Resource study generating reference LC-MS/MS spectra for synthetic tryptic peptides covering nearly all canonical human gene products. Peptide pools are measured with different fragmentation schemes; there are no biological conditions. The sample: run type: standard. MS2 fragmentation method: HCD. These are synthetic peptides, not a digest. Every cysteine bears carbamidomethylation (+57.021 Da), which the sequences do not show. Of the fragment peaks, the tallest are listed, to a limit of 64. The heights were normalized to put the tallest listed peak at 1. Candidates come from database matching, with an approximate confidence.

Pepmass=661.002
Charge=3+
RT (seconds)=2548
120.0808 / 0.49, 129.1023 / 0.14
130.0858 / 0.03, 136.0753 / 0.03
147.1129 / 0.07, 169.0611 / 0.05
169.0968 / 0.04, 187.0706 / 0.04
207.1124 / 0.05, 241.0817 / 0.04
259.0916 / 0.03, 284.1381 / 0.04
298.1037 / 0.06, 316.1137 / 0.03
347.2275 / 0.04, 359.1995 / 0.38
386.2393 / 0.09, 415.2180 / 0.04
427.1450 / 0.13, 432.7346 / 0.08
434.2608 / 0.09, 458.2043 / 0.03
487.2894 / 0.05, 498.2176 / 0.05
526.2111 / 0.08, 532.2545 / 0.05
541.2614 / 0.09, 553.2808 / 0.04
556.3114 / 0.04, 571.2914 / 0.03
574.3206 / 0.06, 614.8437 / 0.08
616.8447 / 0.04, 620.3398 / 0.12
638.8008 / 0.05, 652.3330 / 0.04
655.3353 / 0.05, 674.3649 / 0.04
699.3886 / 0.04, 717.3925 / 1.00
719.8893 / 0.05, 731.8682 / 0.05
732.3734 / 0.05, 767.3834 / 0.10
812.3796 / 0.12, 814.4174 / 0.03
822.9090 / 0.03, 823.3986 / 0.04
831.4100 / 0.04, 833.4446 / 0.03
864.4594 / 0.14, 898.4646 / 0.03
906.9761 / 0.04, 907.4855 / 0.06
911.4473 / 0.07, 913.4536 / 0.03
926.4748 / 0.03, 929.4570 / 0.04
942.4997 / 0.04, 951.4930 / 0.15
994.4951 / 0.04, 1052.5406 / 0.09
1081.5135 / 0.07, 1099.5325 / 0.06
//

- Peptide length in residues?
  Peptide length = 18 residues.

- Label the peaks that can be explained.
  717.3925: y6; 120.0808: immonium F; 359.1995: y6(2+); 951.4930: y8; 129.1023: y1-H2O; 864.4594: y7; 427.1450: b4-H2O; 812.3796: b8-H2O; 620.3398: y5; 1052.5406: y9; 386.2393: internal-VKTG; 434.2608: y4; 526.2111: b5-H2O; 432.7346: y7(2+); 147.1129: y1; 911.4473: b9-H2O; 1099.5325: b11-H2O; 298.1037: b3-H2O; 169.0611: b2-H2O; 929.4570: b9; 347.2275: y3; 241.0817: internal-EE-H2O; 187.0706: b2; 699.3886: y6-H2O; 284.1381: internal-PW; 130.0858: y1-NH3; 458.2043: internal-PWSS; 926.4748: y17(2+); 316.1137: b3; 259.0916: internal-EE; 833.4446: y15(2+); 571.2914: internal-PWSSI

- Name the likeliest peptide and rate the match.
  EGEEVKTGVTSFPWSSIK
Assignment confidence: 99%
Alternative assignments: n/a

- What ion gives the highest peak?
  The ion y6 gives the peak at m/z 717.3925; it corresponds to the last 6 residues (PWSSIK), charge 1+.

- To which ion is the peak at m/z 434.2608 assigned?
  Ion: y4. m/z: 434.2608. Corresponds to the last 4 residues (SSIK), charge 1+.